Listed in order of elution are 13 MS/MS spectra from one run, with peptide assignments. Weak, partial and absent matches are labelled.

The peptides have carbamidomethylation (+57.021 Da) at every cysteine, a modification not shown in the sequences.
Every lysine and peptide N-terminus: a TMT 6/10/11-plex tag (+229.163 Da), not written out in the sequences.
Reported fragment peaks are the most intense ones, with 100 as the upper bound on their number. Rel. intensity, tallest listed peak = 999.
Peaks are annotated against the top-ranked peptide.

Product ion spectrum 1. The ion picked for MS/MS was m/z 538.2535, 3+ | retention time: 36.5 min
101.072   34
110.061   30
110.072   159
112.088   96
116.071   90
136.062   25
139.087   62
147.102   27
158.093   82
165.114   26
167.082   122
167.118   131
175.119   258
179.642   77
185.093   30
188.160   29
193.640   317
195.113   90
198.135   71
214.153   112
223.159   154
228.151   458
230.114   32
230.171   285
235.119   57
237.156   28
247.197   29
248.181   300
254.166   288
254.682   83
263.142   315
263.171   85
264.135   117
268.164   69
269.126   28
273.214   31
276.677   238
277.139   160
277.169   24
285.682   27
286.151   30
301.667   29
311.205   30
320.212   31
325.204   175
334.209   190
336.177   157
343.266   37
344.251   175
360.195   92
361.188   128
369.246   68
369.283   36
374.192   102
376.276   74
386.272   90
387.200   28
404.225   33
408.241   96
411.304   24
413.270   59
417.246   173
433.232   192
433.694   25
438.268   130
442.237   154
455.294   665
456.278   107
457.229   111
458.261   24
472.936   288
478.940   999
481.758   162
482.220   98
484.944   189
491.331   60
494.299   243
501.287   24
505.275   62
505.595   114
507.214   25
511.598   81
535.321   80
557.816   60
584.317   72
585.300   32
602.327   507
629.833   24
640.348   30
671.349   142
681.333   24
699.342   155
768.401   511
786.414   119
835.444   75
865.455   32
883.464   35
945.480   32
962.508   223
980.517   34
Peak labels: 175.119 y1 +R, 404.225 y3 +TQ, 505.275 y4 +T, 602.327 y5 +P, 301.667 y5(2+), 433.694 y7(2+) +PS[Phospho], 482.220 y8(2+) +P, 386.272 b1 +R, 193.640 b1(2+), 277.139 b2(2+) +S[Phospho], 374.192 b4(2+) +PP, 158.093 y1-NH3, 286.151 y2-NH3, 387.200 y3-NH3, 584.317 y5-H2O, 585.300 y5-NH3, 671.349 y6-H3PO4, 336.177 y6-H3PO4(2+), 768.401 y7-H3PO4, 865.455 y8-H3PO4, 433.232 y8-H3PO4(2+), 962.508 y9-H3PO4, 481.758 y9-H3PO4(2+), 455.294 b2-H3PO4, 228.151 b2-H3PO4(2+), 276.677 b3-H3PO4(2+), 325.204 b4-H3PO4(2+), 457.229 b6-H3PO4(2+), 505.595 parent-H3PO4(3+), 167.118 internal PP-CO, 195.113 internal PP, 230.114 internal TQ, 101.072 immonium Q, 112.088 immonium R-NH3, 230.171 cleaved tag
Possible sequences:
* RS[Phospho]PPPS[Phospho]PTTQR, probability 99%

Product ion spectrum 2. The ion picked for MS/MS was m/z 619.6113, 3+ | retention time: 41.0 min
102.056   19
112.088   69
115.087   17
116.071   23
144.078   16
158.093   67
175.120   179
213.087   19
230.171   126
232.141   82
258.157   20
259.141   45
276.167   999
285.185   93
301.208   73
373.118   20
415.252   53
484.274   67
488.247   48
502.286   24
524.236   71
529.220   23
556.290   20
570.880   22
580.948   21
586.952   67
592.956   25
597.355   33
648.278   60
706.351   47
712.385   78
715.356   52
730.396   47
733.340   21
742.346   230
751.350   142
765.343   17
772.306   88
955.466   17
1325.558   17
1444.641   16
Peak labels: 175.120 y1 +R, 276.167 y2 +T, 488.247 y4 +PD, 648.278 y5 +C, 524.236 y8(2+) +NER, 301.208 b1 +A, 415.252 b2 +N, 158.093 y1-NH3, 258.157 y2-H2O, 259.141 y2-NH3, 484.274 b3-H3PO4, 597.355 b4-H3PO4, 712.385 b5-H3PO4, 955.466 b7-H3PO4, 556.290 b8-H3PO4(2+), 742.346 b11-H3PO4(2+), 586.952 parent-H3PO4(3+), 213.087 internal PD, 373.118 internal CPD, 529.220 internal RCPD, 102.056 immonium E, 112.088 immonium R-NH3, 230.171 cleaved tag
Possible sequences:
* ANS[Phospho]LDNERCPDTR, probability 99%

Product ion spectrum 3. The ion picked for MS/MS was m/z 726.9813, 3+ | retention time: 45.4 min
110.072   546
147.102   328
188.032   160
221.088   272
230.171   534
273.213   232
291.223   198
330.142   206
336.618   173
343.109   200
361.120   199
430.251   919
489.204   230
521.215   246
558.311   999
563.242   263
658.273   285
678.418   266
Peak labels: 521.215 y4, 658.273 y5 +H, 430.251 b2 +AE, 558.311 b3 +Q, 273.213 a1, 110.072 immonium H, 230.171 cleaved tag
Possible sequences:
* AEQPTESGS[Phospho]PEVHCGER, probability 45%
* AEQPTES[Phospho]GSPEVHCGER, probability 25%
* AEQPT[Phospho]ESGSPEVHCGER, probability 15%
Positional isomers that this scan does not fully resolve.

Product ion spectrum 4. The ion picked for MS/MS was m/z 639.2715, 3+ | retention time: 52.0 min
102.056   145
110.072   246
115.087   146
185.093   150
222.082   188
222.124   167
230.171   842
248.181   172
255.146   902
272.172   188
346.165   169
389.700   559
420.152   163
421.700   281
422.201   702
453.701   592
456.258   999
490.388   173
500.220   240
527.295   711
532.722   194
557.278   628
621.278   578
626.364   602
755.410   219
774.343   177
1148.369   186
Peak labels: 272.172 y2 +PR, 456.258 y4 +PS, 527.295 y5 +A, 626.364 y6 +V, 755.410 y7 +E, 621.278 b3 +EM[Oxidation]D, 255.146 y2-NH3, 557.278 b3-CH4SO, 185.093 internal PS, 102.056 immonium E, 230.171 cleaved tag
Possible sequences:
* EM[Oxidation]DM[Oxidation]S[Phospho]PEEVAPSPR, probability 90%

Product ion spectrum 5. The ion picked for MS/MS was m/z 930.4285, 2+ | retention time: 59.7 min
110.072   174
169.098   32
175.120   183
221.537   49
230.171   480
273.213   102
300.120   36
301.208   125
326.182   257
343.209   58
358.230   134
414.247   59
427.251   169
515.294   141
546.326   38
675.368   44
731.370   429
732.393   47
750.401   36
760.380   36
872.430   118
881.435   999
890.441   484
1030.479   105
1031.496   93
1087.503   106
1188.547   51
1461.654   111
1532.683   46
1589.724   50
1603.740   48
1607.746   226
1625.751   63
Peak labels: 175.120 y1 +R, 343.209 y3 +PA, 414.247 y4 +A, 515.294 y5 +T, 731.370 y7 +SE, 1030.479 y10 +PSD, 1087.503 y11 +G, 1188.547 y12 +T, 301.208 b1 +A, 358.230 b2 +G, 326.182 y3-NH3, 1461.654 y15-H3PO4, 427.251 b3-H3PO4, 675.368 b5-H3PO4, 732.393 b6-H3PO4, 1031.496 b9-H3PO4, 273.213 a1, 881.435 parent-H3PO4(2+), 169.098 internal AP, 300.120 internal PSD, 230.171 cleaved tag
Possible sequences:
* AGS[Phospho]FTGPSDSETAPAR, probability 98%

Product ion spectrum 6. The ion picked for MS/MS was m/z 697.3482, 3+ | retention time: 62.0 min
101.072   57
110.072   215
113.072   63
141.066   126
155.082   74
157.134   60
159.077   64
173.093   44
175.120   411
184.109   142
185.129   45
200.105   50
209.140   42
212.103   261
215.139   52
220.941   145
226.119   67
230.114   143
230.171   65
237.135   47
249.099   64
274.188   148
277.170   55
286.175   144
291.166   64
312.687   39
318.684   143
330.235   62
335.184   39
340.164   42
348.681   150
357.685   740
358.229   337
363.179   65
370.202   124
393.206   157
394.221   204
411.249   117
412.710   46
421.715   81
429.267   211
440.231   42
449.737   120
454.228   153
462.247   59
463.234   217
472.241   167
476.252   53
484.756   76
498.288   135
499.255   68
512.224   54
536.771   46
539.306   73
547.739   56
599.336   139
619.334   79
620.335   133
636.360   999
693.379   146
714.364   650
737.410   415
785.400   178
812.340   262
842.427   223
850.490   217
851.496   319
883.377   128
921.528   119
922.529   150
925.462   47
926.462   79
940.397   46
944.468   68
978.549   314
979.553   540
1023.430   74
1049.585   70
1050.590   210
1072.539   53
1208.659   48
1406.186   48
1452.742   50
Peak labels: 175.120 y1 +R, 274.188 y2 +V, 411.249 y3 +H, 539.306 y4 +Q, 636.360 y5 +P, 318.684 y5(2+), 737.410 y6 +T, 850.490 y7 +L, 921.528 y8 +A, 978.549 y9 +G, 1049.585 y10 +A, 358.229 b1 +Q, 429.267 b2 +A, 812.340 b5 +S[Phospho]TD, 883.377 b6 +A, 940.397 b7 +G, 394.221 y3-NH3, 619.334 y5-NH3, 498.288 b3-H3PO4, 599.336 b4-H3PO4, 714.364 b5-H3PO4, 785.400 b6-H3PO4, 842.427 b7-H3PO4, 1023.430 b8-H2O, 330.235 a1, 141.066 internal GT-H2O, 155.082 internal TA-H2O, 157.134 internal AL-CO, 159.077 internal GT, 173.093 internal TA, 185.129 internal AL, 200.105 internal AGA, 209.140 internal HV-CO, 212.103 internal AGT-H2O, 215.139 internal LT, 226.119 internal PQ, 230.114 internal AGT, 237.135 internal HV, 286.175 internal ALT, 363.179 internal PQH, 462.247 internal PQHV, 101.072 immonium Q, 110.072 immonium H, 230.171 cleaved tag
Possible sequences:
* QAS[Phospho]TDAGTAGALTPQHVR, probability 90%
* QAST[Phospho]DAGTAGALTPQHVR, probability 10%
Positional isomers that this scan does not fully resolve.

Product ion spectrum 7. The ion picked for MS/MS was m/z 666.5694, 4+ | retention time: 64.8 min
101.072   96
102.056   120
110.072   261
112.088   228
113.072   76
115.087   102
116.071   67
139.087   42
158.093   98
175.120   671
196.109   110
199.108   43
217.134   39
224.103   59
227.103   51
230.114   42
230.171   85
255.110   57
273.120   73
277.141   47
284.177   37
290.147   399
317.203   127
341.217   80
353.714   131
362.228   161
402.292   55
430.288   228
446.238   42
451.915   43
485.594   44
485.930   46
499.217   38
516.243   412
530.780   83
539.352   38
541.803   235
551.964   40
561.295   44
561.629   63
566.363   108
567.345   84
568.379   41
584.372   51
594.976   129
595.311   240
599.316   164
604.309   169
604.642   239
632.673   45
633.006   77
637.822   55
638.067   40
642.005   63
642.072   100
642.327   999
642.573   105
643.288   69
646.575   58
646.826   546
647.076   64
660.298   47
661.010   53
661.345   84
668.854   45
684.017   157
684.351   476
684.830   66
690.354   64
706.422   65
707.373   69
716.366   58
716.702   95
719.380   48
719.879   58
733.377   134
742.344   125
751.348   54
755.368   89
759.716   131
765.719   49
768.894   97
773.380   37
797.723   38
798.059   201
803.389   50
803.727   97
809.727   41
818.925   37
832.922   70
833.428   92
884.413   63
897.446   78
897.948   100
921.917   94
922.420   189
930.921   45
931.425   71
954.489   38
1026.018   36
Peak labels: 175.120 y1 +R, 290.147 y2 +D, 516.243 y4 +PE, 317.203 b1 +S, 430.288 b2 +L, 567.345 b3 +H, 284.177 b3(2+), 362.228 b4(2+) +R, 541.803 b7(2+) +PFD, 599.316 b8(2+) +D, 451.915 b9(3+) +R, 561.295 b12(3+) +EAQ, 604.309 b13(3+) +E, 642.005 b14(3+) +L, 661.010 b15(3+) +G, 158.093 y1-NH3, 273.120 y2-NH3, 499.217 y4-NH3, 755.368 y7-H3PO4, 884.413 y8-H3PO4, 684.830 y12-H3PO4(2+), 742.344 y13-H3PO4(2+), 921.917 y16-H3PO4(2+), 706.422 b4-NH3, 353.714 b4-NH3(2+), 668.854 b9-NH3(2+), 733.377 b10-NH3(2+), 768.894 b11-NH3(2+), 832.922 b12-NH3(2+), 897.446 b13-NH3(2+), 402.292 a2, 539.352 a3, 642.072 parent-H3PO4(4+), 101.072 immonium Q, 102.056 immonium E, 110.072 immonium H, 112.088 immonium R-NH3, 230.171 cleaved tag, 561.629 b12(3+)+i, 604.642 b13(3+)+i, 661.345 b15(3+)+i, 833.428 b12-NH3(2+)+i, 897.948 b13-NH3(2+)+i, 922.420 y16-H3PO4(2+)+i
Possible sequences:
* SLHRPFDDREAQELGS[Phospho]PEDR, probability 99%

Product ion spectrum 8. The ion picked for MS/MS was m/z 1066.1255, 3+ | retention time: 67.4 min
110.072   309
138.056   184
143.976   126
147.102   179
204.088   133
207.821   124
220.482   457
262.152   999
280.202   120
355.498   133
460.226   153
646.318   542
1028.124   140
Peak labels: 262.152 y2 +SR, 646.318 y6, 460.226 b2 +DD, 110.072 immonium H
Possible sequences:
* DDS[Phospho]GAEDNVDTHQQQAENSTVPTADSR, probability 40%
* DDSGAEDNVDTHQQQAENS[Phospho]TVPTADSR, probability 5%
Positional isomers that this scan does not fully resolve.

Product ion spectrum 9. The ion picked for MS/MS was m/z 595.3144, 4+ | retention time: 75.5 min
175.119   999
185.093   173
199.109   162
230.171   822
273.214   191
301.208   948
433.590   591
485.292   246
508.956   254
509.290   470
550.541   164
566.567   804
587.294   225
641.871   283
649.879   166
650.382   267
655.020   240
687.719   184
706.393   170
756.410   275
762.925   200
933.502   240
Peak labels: 175.119 y1 +R, 587.294 y4 +PWE, 649.879 y8(2+), 433.590 y8(3+), 762.925 y10(2+) +PE, 508.956 y10(3+), 301.208 b1 +A, 485.292 b3 +PS, 756.410 b6-H3PO4, 273.214 a1, 185.093 internal PS, 199.109 internal PT, 230.171 cleaved tag, 509.290 y10(3+)+i
Possible sequences:
* APSTST[Phospho]PEPTRKPWER, probability 40%
* APSTS[Phospho]TPEPTRKPWER, probability 30%
* APST[Phospho]STPEPTRKPWER, probability 15%
Positional isomers that this scan does not fully resolve.

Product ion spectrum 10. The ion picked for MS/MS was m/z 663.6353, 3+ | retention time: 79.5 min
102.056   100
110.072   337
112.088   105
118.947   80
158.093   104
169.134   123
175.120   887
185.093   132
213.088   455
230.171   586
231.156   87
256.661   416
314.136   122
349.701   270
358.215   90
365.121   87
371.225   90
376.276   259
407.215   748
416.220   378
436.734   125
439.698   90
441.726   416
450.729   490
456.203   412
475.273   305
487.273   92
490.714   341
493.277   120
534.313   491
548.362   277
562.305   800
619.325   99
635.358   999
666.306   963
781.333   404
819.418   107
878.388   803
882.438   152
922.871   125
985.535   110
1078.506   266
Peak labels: 175.120 y1 +R, 666.306 y6, 781.333 y7 +D, 878.388 y8 +P, 439.698 y8(2+), 1078.506 y10 +SL, 456.203 b5(2+), 158.093 y1-NH3, 256.661 b3-H3PO4(2+), 349.701 b4-H3PO4(2+), 407.215 b5-H3PO4(2+), 450.729 b6-H3PO4(2+), 490.714 b6-H2O(2+), 185.093 internal PD-CO, 213.088 internal PD, 314.136 internal PDT, 112.088 immonium R-NH3, 230.171 cleaved tag
Possible sequences:
* RGS[Phospho]WDSLPDTSSTDR, probability 99%

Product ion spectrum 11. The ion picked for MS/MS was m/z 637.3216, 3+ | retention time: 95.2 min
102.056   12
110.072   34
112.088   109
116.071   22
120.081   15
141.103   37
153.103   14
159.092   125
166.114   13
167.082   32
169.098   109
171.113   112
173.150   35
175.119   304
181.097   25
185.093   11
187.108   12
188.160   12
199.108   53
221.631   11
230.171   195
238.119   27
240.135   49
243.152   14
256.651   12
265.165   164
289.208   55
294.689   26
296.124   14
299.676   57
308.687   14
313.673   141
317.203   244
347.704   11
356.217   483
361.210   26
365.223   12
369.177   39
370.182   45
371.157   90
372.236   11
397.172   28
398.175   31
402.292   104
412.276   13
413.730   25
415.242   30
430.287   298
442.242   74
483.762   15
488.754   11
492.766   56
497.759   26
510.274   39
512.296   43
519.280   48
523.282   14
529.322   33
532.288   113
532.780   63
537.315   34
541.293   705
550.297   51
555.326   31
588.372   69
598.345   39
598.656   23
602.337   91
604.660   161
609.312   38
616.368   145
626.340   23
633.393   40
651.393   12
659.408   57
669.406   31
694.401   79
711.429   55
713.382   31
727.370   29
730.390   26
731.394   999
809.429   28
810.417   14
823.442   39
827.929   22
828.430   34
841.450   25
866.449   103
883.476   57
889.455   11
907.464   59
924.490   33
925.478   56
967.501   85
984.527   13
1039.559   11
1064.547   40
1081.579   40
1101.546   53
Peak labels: 175.119 y1 +R, 166.114 y2(2+) +R, 529.322 y4 +PT, 265.165 y4(2+), 317.203 b1 +S, 430.287 b2 +L, 616.368 b3 +W, 731.394 b4 +D, 1101.546 b8, 415.242 y3-NH3, 512.296 y4-NH3, 256.651 y4-NH3(2+), 299.676 y5-H3PO4(2+), 711.429 y6-H3PO4, 356.217 y6-H3PO4(2+), 413.730 y7-H3PO4(2+), 883.476 y8-H3PO4, 442.242 y8-H3PO4(2+), 984.527 y9-H3PO4, 492.766 y9-H3PO4(2+), 1081.579 y10-H3PO4, 541.293 y10-H3PO4(2+), 412.276 b2-H2O, 713.382 b4-H2O, 289.208 a1, 402.292 a2, 588.372 a3, 604.660 parent-H3PO4(3+), 171.113 internal PT-CO, 181.097 internal PT-H2O, 199.108 internal PT, 371.157 internal DPTG, 112.088 immonium R-NH3, 159.092 immonium W, 230.171 cleaved tag
Possible sequences:
* SLWDPTGDLS[Phospho]PTRR, probability 99%

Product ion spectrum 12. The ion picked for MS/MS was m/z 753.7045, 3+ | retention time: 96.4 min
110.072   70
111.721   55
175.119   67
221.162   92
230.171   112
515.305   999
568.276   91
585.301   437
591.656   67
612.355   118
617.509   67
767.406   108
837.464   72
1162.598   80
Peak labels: 175.119 y1 +R, 585.301 y5, 515.305 b3 +GID, 612.355 b4 +P, 837.464 b6 +PQ, 568.276 y5-NH3, 767.406 y7-CH4SO, 230.171 cleaved tag
Possible sequences:
* GIDPPQVLS[Phospho]PDM[Oxidation]VPPSER, probability 90%

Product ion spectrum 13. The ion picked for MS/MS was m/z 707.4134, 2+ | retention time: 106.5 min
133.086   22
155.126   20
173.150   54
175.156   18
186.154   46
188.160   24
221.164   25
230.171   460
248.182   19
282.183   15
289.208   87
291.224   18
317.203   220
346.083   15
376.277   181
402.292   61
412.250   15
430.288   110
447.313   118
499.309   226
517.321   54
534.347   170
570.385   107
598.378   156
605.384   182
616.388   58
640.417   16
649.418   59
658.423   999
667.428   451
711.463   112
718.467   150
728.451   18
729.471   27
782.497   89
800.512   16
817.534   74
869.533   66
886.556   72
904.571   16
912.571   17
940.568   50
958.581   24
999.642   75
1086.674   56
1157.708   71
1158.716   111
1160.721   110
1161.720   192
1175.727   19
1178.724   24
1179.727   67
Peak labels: 376.277 y1 +K, 447.313 y2 +A, 534.347 y3 +S, 605.384 y4 +A, 718.467 y5 +I, 817.534 y6 +V, 317.203 b1 +S, 430.288 b2 +L, 517.321 y3-NH3, 800.512 y6-NH3, 886.556 y7-H3PO4, 999.642 y8-H3PO4, 499.309 b3-H3PO4, 598.378 b4-H3PO4, 711.463 b5-H3PO4, 782.497 b6-H3PO4, 869.533 b7-H3PO4, 940.568 b8-H3PO4, 289.208 a1, 402.292 a2, 658.423 parent-H3PO4(2+), 230.171 cleaved tag
Possible sequences:
* SLS[Phospho]VIASAK, probability 99%

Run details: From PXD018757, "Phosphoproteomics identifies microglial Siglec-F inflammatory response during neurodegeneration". Sample: Mus musculus. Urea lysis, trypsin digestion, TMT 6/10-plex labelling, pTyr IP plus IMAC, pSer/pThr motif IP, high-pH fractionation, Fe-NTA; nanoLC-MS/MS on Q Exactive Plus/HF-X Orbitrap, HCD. Sample conditions: method: TMT labelled, phosphopeptide enrichment, LC-MS/MS. Digested with trypsin. Tandem mass spectra were obtained by HCD.